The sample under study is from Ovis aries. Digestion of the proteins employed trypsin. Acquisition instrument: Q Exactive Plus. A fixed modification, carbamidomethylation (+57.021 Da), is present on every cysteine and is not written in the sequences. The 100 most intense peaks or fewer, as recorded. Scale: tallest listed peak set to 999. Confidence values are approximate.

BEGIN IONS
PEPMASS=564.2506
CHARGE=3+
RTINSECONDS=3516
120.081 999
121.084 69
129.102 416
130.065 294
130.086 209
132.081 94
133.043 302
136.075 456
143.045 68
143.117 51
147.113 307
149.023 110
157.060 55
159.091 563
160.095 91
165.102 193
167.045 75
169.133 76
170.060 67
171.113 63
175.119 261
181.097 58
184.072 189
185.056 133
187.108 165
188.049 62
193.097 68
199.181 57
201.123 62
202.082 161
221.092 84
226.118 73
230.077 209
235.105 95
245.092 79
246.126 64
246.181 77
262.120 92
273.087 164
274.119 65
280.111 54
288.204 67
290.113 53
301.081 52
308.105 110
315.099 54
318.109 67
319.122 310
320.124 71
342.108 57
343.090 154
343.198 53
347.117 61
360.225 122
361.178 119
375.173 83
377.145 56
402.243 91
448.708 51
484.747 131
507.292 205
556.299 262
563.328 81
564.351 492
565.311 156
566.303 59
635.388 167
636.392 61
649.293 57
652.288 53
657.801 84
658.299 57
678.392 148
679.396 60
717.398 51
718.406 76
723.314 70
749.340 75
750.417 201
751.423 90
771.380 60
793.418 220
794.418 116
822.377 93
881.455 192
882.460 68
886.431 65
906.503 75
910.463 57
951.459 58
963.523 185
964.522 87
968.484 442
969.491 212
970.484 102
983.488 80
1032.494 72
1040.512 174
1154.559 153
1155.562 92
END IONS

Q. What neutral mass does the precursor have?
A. Neutral mass = 3 × (m/z − 1.00728) = 1689.730 Da.

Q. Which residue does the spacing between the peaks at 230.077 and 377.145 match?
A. Taking the difference yields 147.068, in agreement with phenylalanine (F), residue mass 147.068.

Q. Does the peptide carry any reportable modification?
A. No modification to report.

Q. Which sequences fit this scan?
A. NDFCWSMDKFNVK
Estimated confidence: confident
Close rivals: none

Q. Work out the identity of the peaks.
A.
imm(F): 120.081
imm(F) iso1: 121.084
y1-H2O: 129.102
y1-NH3: 130.086
imm(C(cam)): 133.043
y1: 147.113
imm(W): 159.091
imm(W) iso1: 160.095
a2: 202.082
b2: 230.077
y2: 246.181
y3-NH3: 343.198
y3: 360.225
internal MDK: 375.173
b3: 377.145
y8++: 484.747
y4: 507.292
y5: 635.388
y5 iso1: 636.392
y10-NH3++: 649.293
y10++: 657.801
y10++ iso1: 658.299
y6: 750.417
y6 iso1: 751.423
y7: 881.455
y7 iso1: 882.460
y8-NH3: 951.459
y8: 968.484
y8 iso1: 969.491
y9: 1154.559
y9 iso1: 1155.562

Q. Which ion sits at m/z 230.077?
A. At m/z 230.077: b2, corresponding to the first 2 residues (ND), charge 1+.

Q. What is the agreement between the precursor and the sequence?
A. Referenced to the computed m/z of 564.2499, the error is +1.2 ppm.